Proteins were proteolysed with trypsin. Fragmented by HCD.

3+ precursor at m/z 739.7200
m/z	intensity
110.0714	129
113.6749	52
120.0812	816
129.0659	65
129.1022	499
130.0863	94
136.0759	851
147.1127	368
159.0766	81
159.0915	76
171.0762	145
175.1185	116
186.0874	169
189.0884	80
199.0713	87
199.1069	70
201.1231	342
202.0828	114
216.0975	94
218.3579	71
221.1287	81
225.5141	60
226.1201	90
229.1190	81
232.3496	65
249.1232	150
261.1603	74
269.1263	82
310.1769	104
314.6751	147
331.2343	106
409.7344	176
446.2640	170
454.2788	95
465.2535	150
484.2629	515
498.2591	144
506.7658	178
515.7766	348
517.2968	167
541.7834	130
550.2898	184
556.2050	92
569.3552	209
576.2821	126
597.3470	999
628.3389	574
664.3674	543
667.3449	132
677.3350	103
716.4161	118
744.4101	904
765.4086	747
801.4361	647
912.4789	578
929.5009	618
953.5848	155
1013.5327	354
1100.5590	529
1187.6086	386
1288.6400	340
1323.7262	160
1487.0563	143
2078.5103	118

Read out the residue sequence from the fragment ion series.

Given a precursor m/z of 739.7200 and a charge of 3+, the neutral mass equals 2216.138 Da.

Here is the y series, read from the C-terminus and starting from water plus a proton (19.018):
y1 147.1127: +128.0949 = K
y3 331.2343: +184.1216 = a gap that fits A + L/I (order open)
y4 446.2640: +115.0297 = D
y5 517.2968: +71.0328 = A
y6 664.3674: +147.0706 = F
y7 765.4086: +101.0412 = T
y8 912.4789: +147.0703 = F
y9 1013.5327: +101.0538 = T
y10 1100.5590: +87.0263 = S
y11 1187.6086: +87.0496 = S
y12 1288.6400: +101.0314 = T
Intact peptide (MH+) less the final y ion: 928.51 = a gap (residues unknown)

b series, N-terminal residue first, counted from a proton (1.007):
b ion 484.2629: +483.2556 = a gap (residues unknown)
b ion 597.3470: +113.0841 = L/I
b ion 744.4101: +147.0631 = F
b ion 801.4361: +57.0260 = G
b ion 929.5009: +128.0648 = Q

Together the steps give {483.2556}LFGQTSSTFTFAD{184.1216}K, with each open stretch written as its mass. Mass does not tell L from I, so L stands for either.

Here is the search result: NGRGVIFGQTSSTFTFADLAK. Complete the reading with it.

NGRGV accounts for the 483.2556 gap (calc. 483.255).
LA accounts for the 184.1216 gap (calc. 184.121).
The whole peptide comes to 2216.123 Da, against 2216.138 measured.

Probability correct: 90%
Marked peaks: 597.3470 (b6), 744.4101 (b7), 120.0812 (imm F), 765.4086 (y7), 801.4361 (b8), 929.5009 (b9), 912.4789 (y8), 664.3674 (y6), 1100.5590 (y10), 484.2629 (b5), 129.1022 (y1-H2O), 1187.6086 (y11), 147.1127 (y1), 1013.5327 (y9), 515.7766 (b10²⁺), 201.1231 (y2-NH3), 1288.6400 (y12), 569.3552 (a6), 550.2898 (b11-H2O²⁺), 506.7658 (b10-H2O²⁺), 446.2640 (y4), 186.0874 (internal GQ), 517.2968 (y5), 465.2535 (b9²⁺), 249.1232 (internal TF), 171.0762 (internal TS-H2O), 498.2591 (y9-H2O²⁺), 541.7834 (y10-H2O²⁺), 716.4161 (a7), 331.2343 (y3), 130.0863 (y1-NH3), 221.1287 (internal TF-CO), 229.1190 (internal DL), 189.0884 (internal TS), 261.1603 (internal IF)